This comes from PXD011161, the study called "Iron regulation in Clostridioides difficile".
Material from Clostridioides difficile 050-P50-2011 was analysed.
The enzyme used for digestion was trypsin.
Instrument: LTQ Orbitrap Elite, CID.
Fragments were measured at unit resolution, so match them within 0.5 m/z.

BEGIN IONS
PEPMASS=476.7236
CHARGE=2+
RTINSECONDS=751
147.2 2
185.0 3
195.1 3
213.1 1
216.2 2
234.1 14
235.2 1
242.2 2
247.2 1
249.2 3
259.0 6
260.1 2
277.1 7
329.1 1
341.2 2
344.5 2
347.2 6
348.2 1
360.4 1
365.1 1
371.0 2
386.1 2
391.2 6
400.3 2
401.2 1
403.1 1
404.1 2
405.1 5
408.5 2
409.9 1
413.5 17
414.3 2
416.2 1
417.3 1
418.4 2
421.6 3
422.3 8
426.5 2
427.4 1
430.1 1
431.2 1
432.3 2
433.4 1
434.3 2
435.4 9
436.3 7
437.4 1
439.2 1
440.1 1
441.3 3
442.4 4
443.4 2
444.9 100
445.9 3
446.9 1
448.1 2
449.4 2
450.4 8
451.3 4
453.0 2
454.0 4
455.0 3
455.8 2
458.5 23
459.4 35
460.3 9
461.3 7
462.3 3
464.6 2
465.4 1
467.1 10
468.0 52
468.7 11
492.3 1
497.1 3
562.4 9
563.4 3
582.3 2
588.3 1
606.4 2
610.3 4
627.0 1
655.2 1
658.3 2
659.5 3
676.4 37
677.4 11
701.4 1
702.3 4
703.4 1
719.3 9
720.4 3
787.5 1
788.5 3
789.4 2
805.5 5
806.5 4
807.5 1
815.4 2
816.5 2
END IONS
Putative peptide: M(+15.99)ENTNLSK - almost certain, 99%
PTMs: oxidation on M1 | Chemical formula: C37H65N11O16S | Monoisotopic mass: 951.4331 Da | Precursor mass error: -0.5 ppm | Matched intensity: 32% | Bonds covered: 6 of 7 | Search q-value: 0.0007
Interpreted peaks:
y1	147.2
y2	234.1
y3	347.2
y5	562.4
y6	676.4
y7	805.5
b2	277.1
b3	391.2
b6	719.3
y2-18	216.2
y6-18	658.3
y6-17	659.5
b6-17	702.3
a2	249.2
p-18^2+	468.0
y5 isotope	563.4
y6 isotope	677.4
b6-17 isotope	703.4
b6 isotope	720.4